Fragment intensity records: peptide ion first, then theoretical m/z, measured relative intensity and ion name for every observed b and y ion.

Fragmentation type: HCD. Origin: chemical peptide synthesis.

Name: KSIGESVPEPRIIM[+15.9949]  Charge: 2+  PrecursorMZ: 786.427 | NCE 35
• [166.053,17] = y1
• [216.134,19] = b2
• [279.137,4] = y2
• [329.218,14] = b3
• [386.240,5] = b4
• [436.239,3] = y7^2
• [515.282,15] = b5
• [548.323,2] = y4
• [590.820,5] = b11^2
• [602.314,12] = b6
• [645.375,57] = y5
• [647.362,4] = b12^2
• [701.383,27] = b7
• [703.904,5] = b13^2
• [722.379,1] = y13^2
• [774.418,3] = y6
• [871.471,100] = y7
• [927.478,8] = b9
• [970.539,11] = y8
• [1057.571,18] = y9
• [1180.632,12] = b11
• [1186.614,5] = y10
• [1243.635,17] = y11
• [1293.716,6] = b12
• [1356.719,4] = y12
• [1443.751,4] = y13

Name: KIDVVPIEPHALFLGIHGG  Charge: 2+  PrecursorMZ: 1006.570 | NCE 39
• [242.186,9] = b2
• [270.120,100] = y3
• [357.213,43] = b3
• [383.204,6] = y4
• [440.225,16] = y5
• [456.282,46] = b4
• [553.309,14] = y6
• [555.350,18] = b5
• [564.824,5] = b10^2
• [600.343,5] = b11^2
• [652.403,3] = b6
• [700.378,15] = y7
• [730.419,12] = b13^2
• [813.462,9] = y8
• [884.499,8] = y9
• [894.529,5] = b8
• [1021.558,5] = y10
• [1118.611,20] = y11
• [1457.790,5] = y14

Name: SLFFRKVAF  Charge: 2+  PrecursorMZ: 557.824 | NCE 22
• [166.086,21] = y1
• [201.123,51] = b2
• [237.123,30] = y2
• [348.192,18] = b3
• [384.232,10] = y6^2
• [439.766,86] = b7^2
• [457.766,100] = y7^2
• [475.285,96] = b8^2
• [514.308,9] = y8^2
• [620.388,12] = y5
• [767.456,26] = y6
• [779.456,26] = b6
• [878.525,40] = b7
• [914.525,75] = y7